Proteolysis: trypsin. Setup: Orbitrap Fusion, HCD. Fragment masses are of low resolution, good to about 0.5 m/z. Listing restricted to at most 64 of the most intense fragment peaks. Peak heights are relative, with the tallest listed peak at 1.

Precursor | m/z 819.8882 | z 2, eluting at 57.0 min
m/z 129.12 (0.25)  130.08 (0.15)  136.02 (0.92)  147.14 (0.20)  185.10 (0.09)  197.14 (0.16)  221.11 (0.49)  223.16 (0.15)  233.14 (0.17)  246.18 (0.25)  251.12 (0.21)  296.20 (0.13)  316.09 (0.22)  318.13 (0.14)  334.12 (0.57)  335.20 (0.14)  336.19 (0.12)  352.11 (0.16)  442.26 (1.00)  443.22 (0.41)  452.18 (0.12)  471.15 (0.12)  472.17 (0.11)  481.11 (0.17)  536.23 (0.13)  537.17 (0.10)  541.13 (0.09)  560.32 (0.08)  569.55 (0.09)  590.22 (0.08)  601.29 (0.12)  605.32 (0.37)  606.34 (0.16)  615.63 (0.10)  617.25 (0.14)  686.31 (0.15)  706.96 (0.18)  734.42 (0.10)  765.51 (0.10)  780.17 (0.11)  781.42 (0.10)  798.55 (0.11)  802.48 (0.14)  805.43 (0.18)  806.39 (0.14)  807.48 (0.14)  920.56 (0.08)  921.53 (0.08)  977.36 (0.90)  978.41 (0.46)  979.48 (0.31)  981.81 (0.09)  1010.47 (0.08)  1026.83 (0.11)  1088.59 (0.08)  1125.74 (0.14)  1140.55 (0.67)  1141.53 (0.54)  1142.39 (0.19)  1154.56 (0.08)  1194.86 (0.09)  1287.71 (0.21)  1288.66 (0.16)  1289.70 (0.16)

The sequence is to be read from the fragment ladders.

With m/z 819.8882 and charge 2+, the precursor has a neutral mass of 1637.762 Da.

y series | from C-terminus | start H2O + H+ (19.018):
y1 147.14: +128.12 = K/Q
y2 246.18: +99.04 = V
y4 442.26: +196.08 = a gap consistent with P + V
y5 605.32: +163.06 = Y
y6 734.42: +129.10 = E
y7 805.43: +71.01 = A
y8 920.56: +115.13 = D
y9 977.36: +56.80 = G
y10 1140.55: +163.19 = Y
y11 1287.71: +147.16 = F
Subtracting the last y ion from MH+: 351.06 = a gap, not read here

b series read N-terminus first; origin at a proton (1.007):
b2 251.12: +250.11 = a gap consistent with C + F, or C + M(+15.99), or H + L/I, or S + Y
b3 352.11: +100.99 = T

Partial sequence: [gap 250.11]TFYGDAEY[gap 196.08]V(K/Q).

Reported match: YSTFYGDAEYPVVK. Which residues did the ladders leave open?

YS accounts for the 250.11 gap (calc. 250.095).
PV accounts for the 196.08 gap (calc. 196.121).
Whole peptide: calculated 1637.761 Da, measured 1637.762.

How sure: confident
Peak annotations:
- y1-H2O, 129.12
- y1, 147.14
- a2, 223.16
- b2-H2O, 233.14
- y2, 246.18
- b2, 251.12
- b3-H2O, 334.12
- b3, 352.11
- y4, 442.26
- y4 isotope, 443.22
- a4, 471.15
- b4-H2O, 481.11
- y5, 605.32
- y5 isotope, 606.34
- y6, 734.42
- y7, 805.43
- y8, 920.56
- y9, 977.36
- y9 isotope, 978.41
- y10, 1140.55
- y10 isotope, 1141.53
- y11, 1287.71
- y11 isotope, 1288.66